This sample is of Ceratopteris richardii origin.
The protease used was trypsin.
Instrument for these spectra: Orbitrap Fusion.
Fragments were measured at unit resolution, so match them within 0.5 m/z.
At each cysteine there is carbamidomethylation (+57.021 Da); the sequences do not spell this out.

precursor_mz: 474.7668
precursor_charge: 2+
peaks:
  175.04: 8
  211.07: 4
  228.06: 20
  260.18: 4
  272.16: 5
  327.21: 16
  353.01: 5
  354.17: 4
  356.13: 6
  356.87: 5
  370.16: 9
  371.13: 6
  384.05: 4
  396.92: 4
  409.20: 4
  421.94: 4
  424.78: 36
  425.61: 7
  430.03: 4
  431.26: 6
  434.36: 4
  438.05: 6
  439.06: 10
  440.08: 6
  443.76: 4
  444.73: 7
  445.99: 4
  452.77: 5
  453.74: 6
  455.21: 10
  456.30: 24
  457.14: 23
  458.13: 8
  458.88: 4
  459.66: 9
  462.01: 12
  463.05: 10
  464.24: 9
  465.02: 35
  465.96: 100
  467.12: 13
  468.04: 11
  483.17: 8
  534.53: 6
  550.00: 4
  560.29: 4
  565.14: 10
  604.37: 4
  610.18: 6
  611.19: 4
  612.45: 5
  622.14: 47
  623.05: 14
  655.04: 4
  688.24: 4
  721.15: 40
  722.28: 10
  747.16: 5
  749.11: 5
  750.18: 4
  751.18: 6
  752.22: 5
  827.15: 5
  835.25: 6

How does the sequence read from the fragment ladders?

The precursor at m/z 474.7668, charge 2+, has a neutral mass of 947.519 Da.

y ladder from the C-terminus, baseline water + proton = 19.018:
y1 175.04: +156.02 = R
y3 409.20: +234.16 = maybe A + Y, or F + S, or H + P, or M(+15.99) + S; order not shown
y ion 565.14: +155.94 = maybe R, or G + V; order not shown
y ion 622.14: +57.00 = G
y ion 721.15: +99.01 = V
y ion 835.25: +114.10 = N
The last y ion falls 113.28 short of MH+, which corresponds to L/I

b series, reading in from the N-terminus, initial value a proton (1.007):
b2 228.06: +227.05 = maybe A + R, or K/Q + V, or L/I + N; order not shown
b3 327.21: +99.15 = V
b4 384.05: +56.84 = G
b5 483.17: +99.12 = V

Given the precursor mass, the b ion at 483.17 and the y ion at 409.20 break bonds that are 57.16 apart: G

That gives LNVGVG(234.16 Da)R; these steps do not settle the rest. L = Leu or Ile.

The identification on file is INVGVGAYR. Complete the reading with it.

AY weighs 234.100, for the gap of 234.16.
Peptide mass: 947.519 Da (calculated).

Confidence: high
Fragment matches:
175.04	y1
409.20	y3
565.14	y5
622.14	y6
721.15	y7
835.25	y8
228.06	b2
327.21	b3
384.05	b4
483.17	b5
211.07	b2-NH3
455.21	a5
623.05	y6+i
722.28	y7+i